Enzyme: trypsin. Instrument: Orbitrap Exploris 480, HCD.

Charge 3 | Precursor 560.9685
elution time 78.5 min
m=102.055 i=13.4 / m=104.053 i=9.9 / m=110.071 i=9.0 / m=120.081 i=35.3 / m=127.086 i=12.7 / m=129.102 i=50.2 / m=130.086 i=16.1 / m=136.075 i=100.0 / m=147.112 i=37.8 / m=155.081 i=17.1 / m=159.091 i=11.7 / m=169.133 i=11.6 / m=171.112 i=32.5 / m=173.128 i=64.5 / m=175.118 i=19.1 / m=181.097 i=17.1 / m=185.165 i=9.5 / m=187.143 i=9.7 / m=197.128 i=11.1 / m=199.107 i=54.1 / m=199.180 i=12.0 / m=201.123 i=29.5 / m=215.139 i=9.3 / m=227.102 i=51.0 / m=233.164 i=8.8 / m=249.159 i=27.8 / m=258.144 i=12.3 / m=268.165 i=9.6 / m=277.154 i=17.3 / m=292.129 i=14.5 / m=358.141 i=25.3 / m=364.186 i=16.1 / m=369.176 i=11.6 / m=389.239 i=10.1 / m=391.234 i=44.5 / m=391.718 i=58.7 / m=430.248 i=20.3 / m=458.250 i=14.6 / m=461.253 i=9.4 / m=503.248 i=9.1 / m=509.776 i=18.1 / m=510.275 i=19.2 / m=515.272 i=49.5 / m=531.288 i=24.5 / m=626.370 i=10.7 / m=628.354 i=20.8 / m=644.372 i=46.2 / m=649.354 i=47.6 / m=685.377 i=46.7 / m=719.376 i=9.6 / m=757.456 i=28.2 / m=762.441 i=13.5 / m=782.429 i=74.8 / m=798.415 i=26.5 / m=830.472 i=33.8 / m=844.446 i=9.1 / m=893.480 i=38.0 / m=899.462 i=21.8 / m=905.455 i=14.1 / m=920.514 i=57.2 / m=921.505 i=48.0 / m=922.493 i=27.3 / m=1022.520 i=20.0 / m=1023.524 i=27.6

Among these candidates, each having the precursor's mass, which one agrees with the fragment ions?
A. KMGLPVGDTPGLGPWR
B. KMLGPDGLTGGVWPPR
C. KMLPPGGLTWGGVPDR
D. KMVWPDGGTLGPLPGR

A

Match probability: 99%
Ion assignments: y7 at 782.429, y7 2+ at 391.718, y4 at 515.272, y6 at 685.377, b8 at 798.415, b9 at 899.462, y5 at 628.354, b4 at 430.248, b5-NH3 at 510.275, y1 at 175.118, y3 at 458.250, imm(W) at 159.091, PVGD internal at 369.176, b6 at 626.370, imm(M) at 104.053, GLP internal at 268.165